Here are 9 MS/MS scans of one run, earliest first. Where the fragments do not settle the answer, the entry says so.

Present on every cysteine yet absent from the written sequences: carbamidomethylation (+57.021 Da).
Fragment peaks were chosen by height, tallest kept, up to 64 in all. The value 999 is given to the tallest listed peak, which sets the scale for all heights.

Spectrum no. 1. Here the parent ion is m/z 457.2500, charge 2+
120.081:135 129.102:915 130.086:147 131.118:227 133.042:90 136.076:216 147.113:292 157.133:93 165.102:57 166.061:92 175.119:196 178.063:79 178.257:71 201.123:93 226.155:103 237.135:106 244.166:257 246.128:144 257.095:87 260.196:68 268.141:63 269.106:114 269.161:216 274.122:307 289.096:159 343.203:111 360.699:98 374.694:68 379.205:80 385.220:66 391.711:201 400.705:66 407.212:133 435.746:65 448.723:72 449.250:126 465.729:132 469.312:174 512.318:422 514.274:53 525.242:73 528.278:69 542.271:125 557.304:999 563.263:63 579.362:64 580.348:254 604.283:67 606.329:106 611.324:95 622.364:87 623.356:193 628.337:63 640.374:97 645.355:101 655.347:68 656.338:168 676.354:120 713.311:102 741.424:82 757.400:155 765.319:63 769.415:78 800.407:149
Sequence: LCQPK(carb)PK (prob. 85%) / something else (prob. 15%)
Mods: carbamylation on K5; Molecular formula: C39H68N12O11S; Error: +0.4 ppm; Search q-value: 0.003; Stretches of unproven order: P4-K5
Peak assignments: 147.113 = y1+ | 244.166 = y2+ | 512.318 = y4+ | 640.374 = y5+ | 800.407 = y6+ | 400.705 = y6++ | 274.122 = b2+ | 129.102 = y1-H2O+ | 130.086 = y1-NH3+ | 226.155 = y2-H2O+ | 623.356 = y5-NH3+ | 246.128 = a2+ | 133.042 = immonium C(cam)

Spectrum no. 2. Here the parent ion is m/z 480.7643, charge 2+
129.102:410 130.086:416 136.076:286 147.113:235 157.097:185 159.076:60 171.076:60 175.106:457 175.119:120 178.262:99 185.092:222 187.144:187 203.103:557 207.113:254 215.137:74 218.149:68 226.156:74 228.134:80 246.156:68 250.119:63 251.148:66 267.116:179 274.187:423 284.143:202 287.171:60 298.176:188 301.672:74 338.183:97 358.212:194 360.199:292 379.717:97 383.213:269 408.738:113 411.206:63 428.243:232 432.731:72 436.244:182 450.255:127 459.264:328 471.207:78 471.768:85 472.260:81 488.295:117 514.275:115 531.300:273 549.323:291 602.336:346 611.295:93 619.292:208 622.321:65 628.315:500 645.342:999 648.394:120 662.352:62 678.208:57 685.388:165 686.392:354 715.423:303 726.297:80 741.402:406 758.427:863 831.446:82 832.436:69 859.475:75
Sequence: TTINK(carb)NAR (prob. 90%)
Mods: carbamylation on K5; Molecular formula: C38H69N15O14; Error: -0.8 ppm; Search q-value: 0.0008; From protein: Large ribosomal subunit protein eL28 (Rpl28, P41105); Stretches of unproven order: none
Peak assignments: 175.119 = y1+ | 246.156 = y2+ | 360.199 = y3+ | 531.300 = y4+ | 645.342 = y5+ | 758.427 = y6+ | 379.717 = y6++ | 859.475 = y7+ | 203.103 = b2+ | 514.275 = y4-NH3+ | 628.315 = y5-NH3+ | 741.402 = y6-NH3+ | 185.092 = b2-H2O+ | 298.176 = b3-H2O+ | 175.106 = a2+ | 187.144 = internal TI-CO | 215.137 = internal TI | 228.134 = internal IN

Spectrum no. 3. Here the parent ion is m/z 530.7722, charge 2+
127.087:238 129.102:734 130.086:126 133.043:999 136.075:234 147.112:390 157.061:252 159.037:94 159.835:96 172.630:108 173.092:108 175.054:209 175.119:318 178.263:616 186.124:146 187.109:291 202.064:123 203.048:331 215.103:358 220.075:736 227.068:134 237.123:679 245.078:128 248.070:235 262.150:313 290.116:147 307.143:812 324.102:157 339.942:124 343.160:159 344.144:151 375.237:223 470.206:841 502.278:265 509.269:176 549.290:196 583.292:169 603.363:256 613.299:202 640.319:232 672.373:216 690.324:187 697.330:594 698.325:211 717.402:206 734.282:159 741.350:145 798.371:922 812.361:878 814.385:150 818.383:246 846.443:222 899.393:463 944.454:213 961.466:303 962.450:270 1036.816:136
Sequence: VDENGK(carb)ISR (prob. 90%)
Mods: carbamylation on K6; Molecular formula: C42H73N15O17; Error: -1.0 ppm; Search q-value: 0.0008; From protein: Ubiquitin-ribosomal protein eS31 fusion protein (Rps27a, P62983); Stretches of unproven order: G5-K6
Peak assignments: 175.119 = y1+ | 262.150 = y2+ | 375.237 = y3+ | 603.363 = y5+ | 717.402 = y6+ | 846.443 = y7+ | 961.466 = y8+ | 215.103 = b2+ | 344.144 = b3+ | 944.454 = y8-NH3+ | 187.109 = a2+

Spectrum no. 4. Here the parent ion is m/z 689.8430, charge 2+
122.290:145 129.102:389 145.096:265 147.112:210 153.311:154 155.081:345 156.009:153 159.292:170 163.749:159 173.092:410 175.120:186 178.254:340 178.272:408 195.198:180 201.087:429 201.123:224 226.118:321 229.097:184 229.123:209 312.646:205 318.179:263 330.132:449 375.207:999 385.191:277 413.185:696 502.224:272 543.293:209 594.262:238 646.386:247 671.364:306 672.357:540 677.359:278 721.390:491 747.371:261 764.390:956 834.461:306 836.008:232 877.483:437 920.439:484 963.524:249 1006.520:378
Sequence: ATAEEISSK(carb)TGNK (prob. 90%)
Mods: carbamylation on K9; Molecular formula: C55H95N17O24; Error: -1.6 ppm; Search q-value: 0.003; From protein: 2,4-dienoyl-CoA reductase [(3E)-enoyl-CoA-producing], mitochondrial (Decr1, Q9CQ62); Stretches of unproven order: A1-T2, A3-E4, S8-T10, G11-N12
Peak assignments: 147.112 = y1+ | 318.179 = y3+ | 677.359 = y6+ | 764.390 = y7+ | 877.483 = y8+ | 1006.520 = y9+ | 173.092 = b2+ | 502.224 = b5+ | 129.102 = y1-H2O+ | 747.371 = y7-NH3+ | 155.081 = b2-H2O+ | 226.118 = b3-H2O+ | 145.096 = a2+ | 330.132 = internal AEE

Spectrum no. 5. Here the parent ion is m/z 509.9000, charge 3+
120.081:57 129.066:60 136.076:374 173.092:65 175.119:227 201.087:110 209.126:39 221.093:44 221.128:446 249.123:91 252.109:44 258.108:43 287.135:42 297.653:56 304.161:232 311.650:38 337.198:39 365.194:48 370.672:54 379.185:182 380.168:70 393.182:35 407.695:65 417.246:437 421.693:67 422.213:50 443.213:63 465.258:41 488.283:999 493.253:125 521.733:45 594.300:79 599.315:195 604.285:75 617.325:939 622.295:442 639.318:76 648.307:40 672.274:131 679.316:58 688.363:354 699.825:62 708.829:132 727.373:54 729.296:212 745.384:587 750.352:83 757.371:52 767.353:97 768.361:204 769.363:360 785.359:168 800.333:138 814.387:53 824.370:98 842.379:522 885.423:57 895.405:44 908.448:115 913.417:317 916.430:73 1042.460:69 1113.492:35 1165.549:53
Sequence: GGNFGGRGGYGGGGGGSR picked at isotope +1 (prob. 50%) / something else (prob. 50%)
Peak assignments: 175.119 = y1+ | 604.285 = y8+ | 767.353 = y9+ | 824.370 = y10+ | 120.081 = immonium F | 136.076 = immonium Y | 768.361 = y9+ iso1

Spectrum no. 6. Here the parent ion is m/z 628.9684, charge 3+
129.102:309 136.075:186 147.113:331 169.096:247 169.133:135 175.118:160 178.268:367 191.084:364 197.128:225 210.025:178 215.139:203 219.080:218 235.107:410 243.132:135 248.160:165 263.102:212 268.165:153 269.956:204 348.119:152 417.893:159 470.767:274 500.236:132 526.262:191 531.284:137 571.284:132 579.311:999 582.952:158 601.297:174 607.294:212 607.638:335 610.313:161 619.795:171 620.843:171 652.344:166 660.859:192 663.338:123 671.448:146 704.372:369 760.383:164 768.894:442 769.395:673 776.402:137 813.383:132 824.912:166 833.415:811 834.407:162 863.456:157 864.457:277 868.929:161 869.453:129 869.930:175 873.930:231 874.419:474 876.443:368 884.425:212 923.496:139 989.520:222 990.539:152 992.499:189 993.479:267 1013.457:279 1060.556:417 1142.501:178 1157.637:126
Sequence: M(ox)AEESQNTVLTFRGER picked at isotope +1 (prob. 90%)
Mods: oxidation on M1; Molecular formula: C77H126N24O29S; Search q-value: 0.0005; From protein: Aldehyde oxidase 3 (Aox3, G3X982); Stretches of unproven order: Q6-E15
Peak assignments: 175.118 = y1+ | 660.859 = y11++ | 704.372 = y12++ | 768.894 = y13++ | 833.415 = y14++ | 868.929 = y15++ | 219.080 = b2+ | 348.119 = b3+ | 531.284 = y9-NH3++ | 652.344 = y11-NH3++ | 760.383 = y13-NH3++ | 824.912 = y14-NH3++ | 191.084 = a2+ | 769.395 = y13++ iso1

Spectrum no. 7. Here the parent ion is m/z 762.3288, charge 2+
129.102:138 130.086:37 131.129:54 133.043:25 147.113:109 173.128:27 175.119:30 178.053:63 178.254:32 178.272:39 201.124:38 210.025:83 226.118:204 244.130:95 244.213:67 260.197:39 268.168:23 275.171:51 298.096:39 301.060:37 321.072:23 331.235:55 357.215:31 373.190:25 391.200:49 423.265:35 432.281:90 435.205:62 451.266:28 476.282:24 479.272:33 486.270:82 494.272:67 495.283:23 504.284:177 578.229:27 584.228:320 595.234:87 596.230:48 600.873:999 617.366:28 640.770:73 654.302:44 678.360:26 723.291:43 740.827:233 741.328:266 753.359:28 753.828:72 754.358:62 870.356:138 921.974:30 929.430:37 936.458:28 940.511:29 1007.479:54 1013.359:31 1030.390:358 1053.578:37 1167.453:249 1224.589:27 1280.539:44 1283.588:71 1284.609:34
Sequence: (carb)-SLLHCFQCCGAK (prob. 85%) / something else (prob. 15%)
Mods: carbamylation on the N-terminus; Molecular formula: C62H98N20O19S3; Error: -3.2 ppm; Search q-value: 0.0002; From protein: Long-chain fatty acid transport protein 2 (Slc27a2, O35488); Stretches of unproven order: S1-L2, G10-A11
Peak assignments: 147.113 = y1+ | 275.171 = y3+ | 435.205 = y4+ | 595.234 = y5+ | 723.291 = y6+ | 870.356 = y7+ | 1030.390 = y8+ | 1167.453 = y9+ | 584.228 = y9++ | 1280.539 = y10+ | 640.770 = y10++ | 244.130 = b2+ | 357.215 = b3+ | 494.272 = b4+ | 654.302 = b5+ | 929.430 = b7+ | 129.102 = y1-H2O+ | 130.086 = y1-NH3+ | 201.124 = y2-NH3+ | 1013.359 = y8-NH3+ | 226.118 = b2-H2O+ | 133.043 = immonium C(cam)

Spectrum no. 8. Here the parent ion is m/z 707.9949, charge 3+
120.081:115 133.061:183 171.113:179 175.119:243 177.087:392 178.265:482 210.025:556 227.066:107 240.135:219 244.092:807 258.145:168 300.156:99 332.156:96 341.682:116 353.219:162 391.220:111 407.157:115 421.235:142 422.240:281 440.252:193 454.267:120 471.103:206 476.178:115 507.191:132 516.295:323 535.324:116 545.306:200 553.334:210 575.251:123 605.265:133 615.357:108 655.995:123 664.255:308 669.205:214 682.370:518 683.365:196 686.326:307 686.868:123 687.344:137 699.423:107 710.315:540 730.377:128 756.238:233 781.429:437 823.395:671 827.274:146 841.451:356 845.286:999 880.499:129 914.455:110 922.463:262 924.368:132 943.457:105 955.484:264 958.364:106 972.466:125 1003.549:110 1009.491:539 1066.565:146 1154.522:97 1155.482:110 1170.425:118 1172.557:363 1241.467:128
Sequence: DRMNM(ox)PYMDAVVHEIQR picked at isotope +1 (prob. 55%) / DRM(ox)NMPYMDAVVHEIQR picked at isotope +1 (prob. 40%)
From protein: Cytochrome P450 2E1 (Cyp2e1, Q05421)
Peak assignments (top candidate): 175.119 = y1+ | 545.306 = y4+ | 682.370 = y5+ | 341.682 = y5++ | 781.429 = y6+ | 391.220 = y6++ | 880.499 = y7+ | 1066.565 = y9+ | 664.255 = b5+ | 924.368 = b7+ | 1170.425 = b9+ | 1241.467 = b10+ | 686.326 = precursor-CH4SO+++

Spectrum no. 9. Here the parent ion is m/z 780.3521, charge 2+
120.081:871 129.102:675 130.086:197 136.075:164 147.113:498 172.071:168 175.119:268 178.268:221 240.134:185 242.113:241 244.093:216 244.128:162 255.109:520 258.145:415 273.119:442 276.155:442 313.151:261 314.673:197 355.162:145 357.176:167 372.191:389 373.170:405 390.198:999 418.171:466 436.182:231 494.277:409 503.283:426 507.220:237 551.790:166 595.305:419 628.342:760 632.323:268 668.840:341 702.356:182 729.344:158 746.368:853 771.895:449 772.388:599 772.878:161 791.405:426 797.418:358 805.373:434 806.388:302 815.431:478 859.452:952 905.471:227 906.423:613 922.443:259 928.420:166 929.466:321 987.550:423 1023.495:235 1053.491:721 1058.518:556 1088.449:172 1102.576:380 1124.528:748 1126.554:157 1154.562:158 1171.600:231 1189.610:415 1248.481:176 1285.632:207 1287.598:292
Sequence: (carb)-GATYAFTGSHYWR (prob. 80%) / something else (prob. 20%)
Peak assignments: 175.119 = y1+ | 805.373 = y6+ | 906.423 = y7+ | 1053.491 = y8+ | 1124.528 = y9+ | 1287.598 = y10+ | 172.071 = b2+ | 273.119 = b3+ | 436.182 = b4+ | 507.220 = b5+ | 255.109 = b3-H2O+ | 418.171 = b4-H2O+ | 120.081 = immonium F | 136.075 = immonium Y

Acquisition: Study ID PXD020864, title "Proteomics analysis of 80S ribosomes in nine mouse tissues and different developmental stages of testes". The sample was sourced from Mus musculus. The sample: material: liver; time: adult; extract: 80S ribosome (monosome) proteins. The enzyme used for digestion was trypsin. Fragmentation was carried out by HCD, with Orbitrap Fusion Lumos as the instrument.